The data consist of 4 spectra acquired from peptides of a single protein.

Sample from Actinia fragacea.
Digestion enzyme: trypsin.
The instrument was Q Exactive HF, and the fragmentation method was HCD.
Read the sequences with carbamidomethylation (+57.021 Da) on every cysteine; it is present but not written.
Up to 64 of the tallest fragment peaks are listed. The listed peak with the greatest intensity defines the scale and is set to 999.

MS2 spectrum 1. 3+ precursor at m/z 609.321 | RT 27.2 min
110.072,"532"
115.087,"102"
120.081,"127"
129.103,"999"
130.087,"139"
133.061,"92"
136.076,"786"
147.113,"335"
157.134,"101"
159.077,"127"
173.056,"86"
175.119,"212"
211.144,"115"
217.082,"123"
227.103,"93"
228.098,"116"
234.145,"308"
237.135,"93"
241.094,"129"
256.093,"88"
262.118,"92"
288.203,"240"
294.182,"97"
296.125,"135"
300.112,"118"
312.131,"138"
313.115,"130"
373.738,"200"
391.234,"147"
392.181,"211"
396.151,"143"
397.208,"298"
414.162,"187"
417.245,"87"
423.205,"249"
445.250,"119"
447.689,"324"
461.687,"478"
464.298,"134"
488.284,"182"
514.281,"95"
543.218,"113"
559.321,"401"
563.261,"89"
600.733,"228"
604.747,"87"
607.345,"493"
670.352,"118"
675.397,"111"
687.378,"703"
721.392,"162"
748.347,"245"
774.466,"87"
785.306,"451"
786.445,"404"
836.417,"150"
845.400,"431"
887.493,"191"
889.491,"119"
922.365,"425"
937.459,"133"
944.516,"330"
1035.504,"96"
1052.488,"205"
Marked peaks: y1 (147.113), y2 (234.145), y3 (397.208), y5 (607.345), y6 (721.392), y7 (836.417), y8 (937.459), y9 (1052.488), b4 (464.298), b7 (675.397), b8 (774.466), b9 (889.491), b9^2+ (445.250), y1-18 (129.103), y1-17 (130.087), b2-17 (211.144), imm(H) (110.072), imm(Y) (136.076)
Hits:
1. VKVHGPGVDTDNPLYSK | confident, 99%
Likely co-fragmented peptide: DGTGTVQAAELR, 2+, precursor 609.31. Ions: b2 (173.056), y1 (175.119), y2 (288.203), y3 (417.245), y4 (488.284), y5 (559.321), y6 (687.378), y7 (786.445), y8 (887.493), y9 (944.516)

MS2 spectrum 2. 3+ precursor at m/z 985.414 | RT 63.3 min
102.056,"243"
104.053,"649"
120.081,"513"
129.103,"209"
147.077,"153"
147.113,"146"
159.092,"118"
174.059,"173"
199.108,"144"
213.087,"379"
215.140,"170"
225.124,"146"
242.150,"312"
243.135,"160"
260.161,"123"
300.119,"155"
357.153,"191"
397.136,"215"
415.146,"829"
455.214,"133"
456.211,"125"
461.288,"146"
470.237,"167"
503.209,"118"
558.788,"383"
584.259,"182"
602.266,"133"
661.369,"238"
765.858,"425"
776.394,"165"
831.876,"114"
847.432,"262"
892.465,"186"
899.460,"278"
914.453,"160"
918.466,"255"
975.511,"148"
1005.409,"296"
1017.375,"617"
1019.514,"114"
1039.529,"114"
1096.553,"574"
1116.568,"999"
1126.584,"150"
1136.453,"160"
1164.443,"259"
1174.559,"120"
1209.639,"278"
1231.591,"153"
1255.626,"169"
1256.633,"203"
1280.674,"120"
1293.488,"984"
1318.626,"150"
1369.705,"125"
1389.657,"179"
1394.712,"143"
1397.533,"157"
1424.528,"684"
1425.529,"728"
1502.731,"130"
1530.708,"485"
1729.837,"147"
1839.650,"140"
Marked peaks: y1 (147.113), y3 (461.288), y5 (661.369), y6 (776.394), y7 (847.432), y8 (918.466), y9 (1019.514), y10 (1116.568), y10^2+ (558.788), y11 (1231.591), y12 (1318.626), y14 (1530.708), y14^2+ (765.858), b1 (174.059), b8 (1017.375), b9 (1164.443), b10 (1293.488), b11 (1424.528), y1-18 (129.103), a9 (1136.453), int(PT) (199.108), int(DP) (213.087), int(PDS) (300.119), int(PDSD) (415.146), int(PTAAD) (456.211), imm(E) (102.056), imm(M) (104.053), imm(F) (120.081), imm(W) (159.092), b11 13C (1425.529)
Hits:
1. [Acetyl]-MDPNRMDDFEMPDSDPTAADAEWKK | confident, 99%

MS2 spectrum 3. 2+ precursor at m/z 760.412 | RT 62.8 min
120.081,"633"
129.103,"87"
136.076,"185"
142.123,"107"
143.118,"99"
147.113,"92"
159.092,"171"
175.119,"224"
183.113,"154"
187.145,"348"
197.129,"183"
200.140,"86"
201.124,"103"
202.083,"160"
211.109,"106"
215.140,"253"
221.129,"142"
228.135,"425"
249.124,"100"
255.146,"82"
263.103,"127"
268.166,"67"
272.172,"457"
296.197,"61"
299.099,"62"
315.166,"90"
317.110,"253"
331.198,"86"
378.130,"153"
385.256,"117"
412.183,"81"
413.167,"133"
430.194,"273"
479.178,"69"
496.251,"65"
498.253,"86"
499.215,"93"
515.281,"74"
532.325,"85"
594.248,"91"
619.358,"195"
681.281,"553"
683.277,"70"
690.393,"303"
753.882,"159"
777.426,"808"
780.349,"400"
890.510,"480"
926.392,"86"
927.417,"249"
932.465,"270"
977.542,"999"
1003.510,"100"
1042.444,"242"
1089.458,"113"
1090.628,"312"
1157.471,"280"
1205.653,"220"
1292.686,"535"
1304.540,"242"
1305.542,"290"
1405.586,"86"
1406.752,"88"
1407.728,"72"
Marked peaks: y1 (175.119), y2 (272.172), y3 (385.256), y4 (532.325), y5 (619.358), y6 (690.393), y7 (777.426), y8 (890.510), y9 (977.542), y10 (1090.628), y11 (1205.653), y12 (1292.686), b2 (228.135), b3 (315.166), b4 (430.194), y2-17 (255.146), b2-17 (211.109), b4-18 (412.183), b4-17 (413.167), a2 (200.140), int(LS-18) (183.113), int(LS) (201.124), int(NS) (202.083), int(NSD-18) (299.099), int(NSD) (317.110), imm(F) (120.081)
Hits:
1. INSDLSLSASFIPR | confident, 99%
Likely co-fragmented peptide: ITFDDFVSCCVR, 2+, precursor 759.84. Ions: b2 (215.140), y4 (594.248), y5 (681.281), y6 (780.349), y7 (927.417), y8 (1042.444), y9 (1157.471), y10 (1304.540), y11 (1405.586)

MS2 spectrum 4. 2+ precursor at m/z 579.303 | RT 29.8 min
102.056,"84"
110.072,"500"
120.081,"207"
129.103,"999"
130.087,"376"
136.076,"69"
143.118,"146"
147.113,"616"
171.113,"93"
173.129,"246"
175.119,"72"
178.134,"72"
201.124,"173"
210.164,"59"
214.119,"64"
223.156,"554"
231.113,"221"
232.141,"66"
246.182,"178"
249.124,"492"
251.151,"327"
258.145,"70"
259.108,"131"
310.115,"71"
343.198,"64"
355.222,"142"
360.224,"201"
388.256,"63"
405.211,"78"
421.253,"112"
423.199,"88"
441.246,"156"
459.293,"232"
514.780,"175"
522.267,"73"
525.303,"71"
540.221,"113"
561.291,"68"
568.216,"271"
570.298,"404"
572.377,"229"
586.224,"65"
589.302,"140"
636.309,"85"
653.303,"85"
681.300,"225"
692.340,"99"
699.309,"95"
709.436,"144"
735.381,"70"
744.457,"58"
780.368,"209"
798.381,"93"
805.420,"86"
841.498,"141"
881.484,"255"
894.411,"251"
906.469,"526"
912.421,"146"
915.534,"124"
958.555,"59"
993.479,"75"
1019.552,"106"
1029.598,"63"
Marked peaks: y1 (147.113), y2 (246.182), y3 (360.224), y4 (459.293), y5 (572.377), y6 (709.436), y6^2+ (355.222), y8 (881.484), y8^2+ (441.246), y9^2+ (514.780), b5 (586.224), b6 (699.309), b7 (798.381), b8 (912.421), y1-18 (129.103), y1-17 (130.087), y3-17 (343.198), b2-18 (259.108), b5-18 (568.216), b6-18 (681.300), b7-18 (780.368), b8-18 (894.411), b9-18 (993.479), a1 (102.056), a2 (249.124), precursor-18^2+ (570.298), int(VN) (214.119), int(HL-28) (223.156), int(HL) (251.151), int(GDH) (310.115), int(GDHL) (423.199), imm(H) (110.072), imm(F) (120.081)
Hits:
1. EFGDHLVNVK | confident, 99%

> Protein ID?
Filamin-A-like (LOC116305872, A0A6P8IWE9, Actinia tenebrosa).